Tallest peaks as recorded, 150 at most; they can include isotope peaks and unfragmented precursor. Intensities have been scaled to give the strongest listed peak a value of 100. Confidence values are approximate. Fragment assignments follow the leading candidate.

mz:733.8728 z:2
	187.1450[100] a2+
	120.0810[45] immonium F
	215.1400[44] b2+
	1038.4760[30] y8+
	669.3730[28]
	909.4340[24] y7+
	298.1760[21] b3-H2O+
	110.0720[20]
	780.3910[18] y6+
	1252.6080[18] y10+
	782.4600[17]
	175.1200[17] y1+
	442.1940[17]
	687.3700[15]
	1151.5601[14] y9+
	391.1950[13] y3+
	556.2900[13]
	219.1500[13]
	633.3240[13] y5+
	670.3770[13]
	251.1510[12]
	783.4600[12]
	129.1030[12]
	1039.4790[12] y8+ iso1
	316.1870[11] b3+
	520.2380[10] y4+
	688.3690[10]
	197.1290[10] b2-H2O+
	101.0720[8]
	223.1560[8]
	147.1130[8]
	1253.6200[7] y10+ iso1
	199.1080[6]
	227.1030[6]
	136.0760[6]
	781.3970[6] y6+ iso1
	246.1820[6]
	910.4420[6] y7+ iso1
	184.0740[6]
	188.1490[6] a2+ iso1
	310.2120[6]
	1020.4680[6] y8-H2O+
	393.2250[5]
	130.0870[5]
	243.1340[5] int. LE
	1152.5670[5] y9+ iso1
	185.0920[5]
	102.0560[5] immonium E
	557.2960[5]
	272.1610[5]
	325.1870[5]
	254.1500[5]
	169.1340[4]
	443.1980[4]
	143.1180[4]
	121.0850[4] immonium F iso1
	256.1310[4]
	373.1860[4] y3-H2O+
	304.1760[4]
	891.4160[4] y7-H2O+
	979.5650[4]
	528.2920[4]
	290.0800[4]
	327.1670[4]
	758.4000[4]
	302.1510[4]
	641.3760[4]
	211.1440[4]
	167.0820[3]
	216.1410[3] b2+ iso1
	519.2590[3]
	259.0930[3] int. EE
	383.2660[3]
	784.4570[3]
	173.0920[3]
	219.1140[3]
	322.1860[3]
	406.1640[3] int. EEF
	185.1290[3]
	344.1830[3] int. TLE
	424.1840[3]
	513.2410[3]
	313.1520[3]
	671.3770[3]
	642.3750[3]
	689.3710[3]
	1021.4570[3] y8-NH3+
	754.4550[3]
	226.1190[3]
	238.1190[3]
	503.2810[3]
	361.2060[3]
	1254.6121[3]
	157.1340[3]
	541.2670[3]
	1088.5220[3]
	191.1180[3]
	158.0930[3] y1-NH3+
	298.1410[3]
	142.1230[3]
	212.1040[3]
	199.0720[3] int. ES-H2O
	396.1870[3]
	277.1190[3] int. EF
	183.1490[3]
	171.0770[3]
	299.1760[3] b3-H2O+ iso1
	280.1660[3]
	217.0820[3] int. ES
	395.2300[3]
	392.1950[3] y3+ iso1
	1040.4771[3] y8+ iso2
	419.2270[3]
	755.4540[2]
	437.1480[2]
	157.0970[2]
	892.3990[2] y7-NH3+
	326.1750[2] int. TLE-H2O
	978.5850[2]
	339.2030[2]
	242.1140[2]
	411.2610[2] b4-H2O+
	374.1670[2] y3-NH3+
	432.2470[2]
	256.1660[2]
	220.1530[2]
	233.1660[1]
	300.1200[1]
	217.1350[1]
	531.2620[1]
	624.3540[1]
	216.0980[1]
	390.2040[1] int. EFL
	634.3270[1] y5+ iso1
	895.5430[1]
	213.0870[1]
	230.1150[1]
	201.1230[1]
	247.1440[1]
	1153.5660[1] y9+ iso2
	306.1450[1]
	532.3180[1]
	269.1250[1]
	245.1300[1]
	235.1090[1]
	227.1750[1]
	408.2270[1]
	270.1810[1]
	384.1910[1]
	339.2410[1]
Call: TLTLEEFLESER 0.99
Elemental formula: C64H103N15O24
Theoretical neutral mass: 1465.7300 Da
Precursor error: +0.7 ppm
Backbone bonds with an ion: 9 of 11
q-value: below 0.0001
Residues the ladder does not order: T1-L2, S10-E11

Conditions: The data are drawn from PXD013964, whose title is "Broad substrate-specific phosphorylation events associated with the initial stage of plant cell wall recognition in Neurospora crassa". The sample analysed here came from Neurospora crassa. Sample conditions: strain: FGSC 2489; genotype: wild type; medium: Vogel's salts, pre-grown on 2% sucrose; treatment: D-xylose; dose: 2 mM; time: 2 minute. Digestion: trypsin. The mass spectrometer was Q Exactive.